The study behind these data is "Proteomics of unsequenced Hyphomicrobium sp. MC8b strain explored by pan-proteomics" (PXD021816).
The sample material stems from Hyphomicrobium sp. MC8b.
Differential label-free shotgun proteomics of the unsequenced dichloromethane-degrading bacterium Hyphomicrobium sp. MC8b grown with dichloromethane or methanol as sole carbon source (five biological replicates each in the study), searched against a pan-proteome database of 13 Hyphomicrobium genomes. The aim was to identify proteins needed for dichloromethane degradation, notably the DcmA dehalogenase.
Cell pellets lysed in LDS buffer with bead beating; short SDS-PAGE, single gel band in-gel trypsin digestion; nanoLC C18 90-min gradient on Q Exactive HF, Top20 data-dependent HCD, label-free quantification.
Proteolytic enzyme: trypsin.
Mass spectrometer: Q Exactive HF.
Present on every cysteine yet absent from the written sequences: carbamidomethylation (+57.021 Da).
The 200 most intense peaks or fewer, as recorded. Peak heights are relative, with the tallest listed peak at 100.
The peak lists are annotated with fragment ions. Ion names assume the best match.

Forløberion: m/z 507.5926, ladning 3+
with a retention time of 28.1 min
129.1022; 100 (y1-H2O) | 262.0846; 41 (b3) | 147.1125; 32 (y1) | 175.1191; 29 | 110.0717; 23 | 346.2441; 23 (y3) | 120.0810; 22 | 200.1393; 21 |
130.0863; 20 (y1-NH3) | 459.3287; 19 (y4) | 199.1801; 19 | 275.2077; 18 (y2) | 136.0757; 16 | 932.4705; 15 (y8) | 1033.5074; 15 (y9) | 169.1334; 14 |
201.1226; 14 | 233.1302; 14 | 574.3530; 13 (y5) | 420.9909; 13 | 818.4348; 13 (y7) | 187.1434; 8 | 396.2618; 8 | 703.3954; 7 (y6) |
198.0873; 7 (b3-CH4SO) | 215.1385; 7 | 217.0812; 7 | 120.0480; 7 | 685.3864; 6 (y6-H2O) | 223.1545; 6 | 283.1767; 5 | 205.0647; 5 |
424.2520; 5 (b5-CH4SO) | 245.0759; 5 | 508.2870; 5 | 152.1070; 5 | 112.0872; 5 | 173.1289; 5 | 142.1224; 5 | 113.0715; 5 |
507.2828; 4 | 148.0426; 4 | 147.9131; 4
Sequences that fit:
  GGM[+15.9949]ILTNDEDIAKK 99%
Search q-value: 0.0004
Observed mass: 1519.756 Da
Order not shown by the fragments: G1-M3